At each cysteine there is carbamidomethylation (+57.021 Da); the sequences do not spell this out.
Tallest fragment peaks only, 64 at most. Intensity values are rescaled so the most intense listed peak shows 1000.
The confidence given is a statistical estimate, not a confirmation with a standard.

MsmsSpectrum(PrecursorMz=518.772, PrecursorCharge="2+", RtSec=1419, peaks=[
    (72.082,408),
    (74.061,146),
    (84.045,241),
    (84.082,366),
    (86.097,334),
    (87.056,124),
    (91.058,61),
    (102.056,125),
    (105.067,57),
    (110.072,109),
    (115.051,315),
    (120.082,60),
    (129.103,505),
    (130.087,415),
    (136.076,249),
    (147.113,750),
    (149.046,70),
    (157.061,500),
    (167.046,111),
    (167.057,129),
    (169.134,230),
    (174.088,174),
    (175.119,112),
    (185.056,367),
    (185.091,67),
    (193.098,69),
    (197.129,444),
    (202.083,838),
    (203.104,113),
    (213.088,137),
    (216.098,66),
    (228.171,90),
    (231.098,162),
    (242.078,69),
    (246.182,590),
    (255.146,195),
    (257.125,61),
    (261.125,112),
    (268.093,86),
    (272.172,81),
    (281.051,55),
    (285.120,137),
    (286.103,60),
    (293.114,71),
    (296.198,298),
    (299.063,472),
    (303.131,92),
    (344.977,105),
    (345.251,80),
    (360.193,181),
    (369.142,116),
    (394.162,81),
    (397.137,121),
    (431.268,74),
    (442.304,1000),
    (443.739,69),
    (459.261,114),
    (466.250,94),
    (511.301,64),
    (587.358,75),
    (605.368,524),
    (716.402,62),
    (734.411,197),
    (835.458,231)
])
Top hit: SNTEYPVVK, probability 0.99
Mods: none | Chemical formula: C46H73N11O16 | Monoisotopic mass: 1035.5237 Da | Bonds covered: 7 of 8 | Measured neutral mass: 1035.529 Da
Annotated peaks: 147.11 is y(1)+ | 246.18 is y(2)+ | 345.25 is y(3)+ | 442.30 is y(4)+ | 605.37 is y(5)+ | 734.41 is y(6)+ | 835.46 is y(7)+ | 202.08 is b(2)+ | 303.13 is b(3)+ | 129.10 is y(1)-H2O+ | 130.09 is y(1)-NH3+ | 228.17 is y(2)-H2O+ | 716.40 is y(6)-H2O+ | 466.25 is y(8)-H2O++ | 185.06 is b(2)-NH3+ | 285.12 is b(3)-H2O+ | 286.10 is b(3)-NH3+ | 174.09 is a(2)+ | 169.13 is int PV-CO | 197.13 is int PV | 203.10 is int TE-CO | 213.09 is int TE-H2O | 216.10 is int NT | 231.10 is int TE | 261.13 is int YP | 293.11 is int EY | 296.20 is int PVV | 360.19 is int YPV | 394.16 is int TEY | 459.26 is int YPVV | 72.08 is immonium V | 74.06 is immonium T | 84.05 is immonium E-H2O | 84.08 is immonium K-NH3 | 87.06 is immonium N | 102.06 is immonium E | 136.08 is immonium Y

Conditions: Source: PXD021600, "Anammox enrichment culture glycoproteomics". The study covers Candidatus Kuenenia stuttgartensis and Candidatus Brocadia sapporoensis. Conditions of this sample: material: enrichment culture biomass. The proteins were cleaved with trypsin. The fragmentation method was HCD, and the measurements were made on Q Exactive.